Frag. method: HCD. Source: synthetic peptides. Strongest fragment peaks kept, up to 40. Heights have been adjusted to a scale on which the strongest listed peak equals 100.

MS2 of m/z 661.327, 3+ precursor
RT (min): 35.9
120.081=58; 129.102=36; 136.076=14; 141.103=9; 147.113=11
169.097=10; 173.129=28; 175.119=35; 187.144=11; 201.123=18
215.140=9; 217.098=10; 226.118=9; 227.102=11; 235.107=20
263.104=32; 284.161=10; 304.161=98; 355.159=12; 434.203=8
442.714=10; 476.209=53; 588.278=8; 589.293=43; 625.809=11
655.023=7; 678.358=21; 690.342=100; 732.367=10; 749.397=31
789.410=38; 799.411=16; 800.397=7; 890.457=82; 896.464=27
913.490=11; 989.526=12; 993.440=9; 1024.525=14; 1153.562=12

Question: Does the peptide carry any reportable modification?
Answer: Yes, report carbamidomethylation on C7.

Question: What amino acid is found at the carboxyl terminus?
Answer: R = arginine.

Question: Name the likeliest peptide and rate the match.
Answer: FDLNKNC(cam)TVTVTLGDER
Chance of being right: 99%
Lower-ranked matches: n/a

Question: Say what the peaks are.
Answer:
| m/z | ion |
|---|---|
| 175.119 | y1 +R |
| 304.161 | y2 +E |
| 476.209 | y4 +GD |
| 589.293 | y5 +L |
| 690.342 | y6 +T |
| 789.410 | y7 +V |
| 890.457 | y8 +T |
| 989.526 | y9 +V |
| 625.809 | y11(2+) +C(cam)T |
| 263.104 | b2 +FD |
| 732.367 | b6 |
| 993.440 | b8 +C(cam)T |
| 588.278 | b10-18(2+) |
| 235.107 | a2 |
| 173.129 | int TV-28 |
| 187.144 | int TL-28 |
| 201.123 | int TV |
| 215.140 | int TL |
| 120.081 | immonium F |

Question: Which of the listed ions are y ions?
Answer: y1, y2, y4, y5, y6, y7, y8, y9 and y11.

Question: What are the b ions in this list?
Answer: b2, b6 and b8.